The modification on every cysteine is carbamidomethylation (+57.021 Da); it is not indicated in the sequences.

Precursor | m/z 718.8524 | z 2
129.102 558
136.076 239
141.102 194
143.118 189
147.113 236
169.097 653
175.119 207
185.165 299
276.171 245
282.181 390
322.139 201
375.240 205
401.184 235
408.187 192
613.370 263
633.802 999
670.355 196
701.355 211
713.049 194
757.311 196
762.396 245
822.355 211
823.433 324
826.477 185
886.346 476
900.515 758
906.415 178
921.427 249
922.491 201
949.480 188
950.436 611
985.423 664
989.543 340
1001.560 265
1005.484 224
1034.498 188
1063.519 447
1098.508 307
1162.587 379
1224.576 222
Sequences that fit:
- VAPAIVEM(+15.99)GCFAR [0.99]
Monoisotopic mass: 1435.6952 Da
Error: -3.4 ppm
Order taken from the database: V1-A2, P3-A4, M8-A12
Ion assignments:
129.102 558 unknown
136.076 239 unknown
141.102 194 unknown
143.118 189 a2
147.113 236 unknown
169.097 653 unknown
175.119 207 y1
185.165 299 unknown
276.171 245 unknown
282.181 390 internal PAI
322.139 201 unknown
375.240 205 unknown
401.184 235 unknown
408.187 192 unknown
613.370 263 unknown
633.802 999 y11++
670.355 196 unknown
701.355 211 unknown
713.049 194 unknown
757.311 196 y6
762.396 245 unknown
822.355 211 y7-CH4SO
823.433 324 unknown
826.477 185 unknown
886.346 476 y7
900.515 758 unknown
906.415 178 unknown
921.427 249 y8-CH4SO
922.491 201 unknown
949.480 188 unknown
950.436 611 unknown
985.423 664 y8
989.543 340 unknown
1001.560 265 unknown
1005.484 224 unknown
1034.498 188 unknown
1063.519 447 unknown
1098.508 307 y9
1162.587 379 unknown
1224.576 222 unknown

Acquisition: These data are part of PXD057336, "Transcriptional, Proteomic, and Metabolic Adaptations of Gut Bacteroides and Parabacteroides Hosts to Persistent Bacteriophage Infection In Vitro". The digest was prepared with trypsin. Which instrument and fragmentation? Orbitrap Exploris 480 and HCD.